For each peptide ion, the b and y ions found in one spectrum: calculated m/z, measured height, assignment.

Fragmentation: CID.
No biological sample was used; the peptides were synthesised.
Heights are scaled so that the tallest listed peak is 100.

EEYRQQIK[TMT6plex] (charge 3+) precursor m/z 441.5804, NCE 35
BEGIN PEAKS
245.184 ... 7.0 y2++
259.092 ... 2.0 b2
309.213 ... 5.0 y3++
353.661 ... 14.0 b5++
373.242 ... 10.0 y4++
376.276 ... 100.0 y1
417.691 ... 4.0 b6++
422.156 ... 3.0 b3
451.293 ... 26.0 y5++
474.233 ... 5.0 b7++
489.360 ... 38.0 y2
532.824 ... 10.0 y6++
617.418 ... 2.0 y3
END PEAKS

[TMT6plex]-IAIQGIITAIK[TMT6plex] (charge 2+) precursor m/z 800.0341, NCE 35
BEGIN PEAKS
343.254 ... 51.0 b1
376.276 ... 62.0 y1
414.291 ... 78.0 b2
489.360 ... 52.0 y2
527.375 ... 83.0 b3
560.397 ... 43.0 y3
628.911 ... 2.0 y10++
655.434 ... 84.0 b4
661.445 ... 81.0 y4
712.456 ... 53.0 b5
774.529 ... 87.0 y5
825.540 ... 78.0 b6
887.613 ... 22.0 y6
938.624 ... 60.0 b7
944.634 ... 100.0 y7
1039.671 ... 33.0 b8
1072.693 ... 84.0 y8
1110.708 ... 20.0 b9
1185.777 ... 41.0 y9
1223.792 ... 42.0 b10
1256.814 ... 77.0 y10
END PEAKS

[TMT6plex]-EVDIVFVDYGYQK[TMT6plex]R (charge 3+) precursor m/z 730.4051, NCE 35
BEGIN PEAKS
359.213 ... 3.1 b1
412.253 ... 2.0 y4++
440.764 ... 2.0 y5++
458.281 ... 2.0 b2
522.295 ... 100.0 y6++
573.308 ... 13.3 b3
579.809 ... 2.0 y7++
629.343 ... 5.1 y8++
660.435 ... 2.0 y3
686.392 ... 6.1 b4
702.877 ... 7.1 y9++
752.411 ... 2.0 y10++
785.461 ... 9.2 b5
808.954 ... 9.2 y11++
866.467 ... 5.1 y12++
880.520 ... 2.0 y5
916.001 ... 8.2 y13++
932.529 ... 5.1 b6
1008.048 ... 5.1 b13++
1031.597 ... 2.0 b7
1043.583 ... 2.0 y6
1146.624 ... 22.4 b8
1158.610 ... 2.0 y7
END PEAKS

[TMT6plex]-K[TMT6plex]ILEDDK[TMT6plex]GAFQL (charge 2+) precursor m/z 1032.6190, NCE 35
BEGIN PEAKS
586.850 ... 1.0 b6++
587.428 ... 28.0 b1
700.512 ... 14.0 b2
765.479 ... 19.0 b7++
793.990 ... 18.0 b8++
813.596 ... 11.0 b3
829.508 ... 29.0 b9++
892.545 ... 85.0 y6
903.042 ... 40.0 b10++
942.639 ... 19.0 b4
967.072 ... 62.0 b11++
1007.572 ... 47.0 y7
1057.666 ... 80.0 b5
1122.599 ... 15.0 y8
1172.693 ... 100.0 b6
1251.642 ... 9.0 y9
1364.726 ... 12.0 y10
1477.810 ... 13.0 y11
1529.951 ... 1.0 b7
1658.009 ... 1.0 b9
END PEAKS

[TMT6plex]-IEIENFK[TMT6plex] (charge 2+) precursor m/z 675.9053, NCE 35
BEGIN PEAKS
343.254 ... 38.0 b1
376.276 ... 37.0 y1
472.297 ... 100.0 b2
523.344 ... 29.0 y2
585.381 ... 37.0 b3
637.387 ... 68.0 y3
714.424 ... 51.0 b4
766.430 ... 64.0 y4
828.466 ... 29.0 b5
879.514 ... 74.0 y5
975.535 ... 24.0 b6
1008.556 ... 84.0 y6
END PEAKS

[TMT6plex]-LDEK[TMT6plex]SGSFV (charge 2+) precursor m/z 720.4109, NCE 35
BEGIN PEAKS
265.155 ... 1.0 y2
343.254 ... 14.0 b1
458.281 ... 100.0 b2
472.794 ... 21.0 b4++
496.240 ... 1.0 y5
516.310 ... 22.0 b5++
544.821 ... 28.0 b6++
587.324 ... 31.0 b3
588.337 ... 95.0 b7++
661.871 ... 85.0 b8++
853.498 ... 32.0 y6
944.582 ... 4.0 b4
982.541 ... 85.0 y7
1088.635 ... 1.0 b6
1097.568 ... 37.0 y8
1175.667 ... 2.0 b7
END PEAKS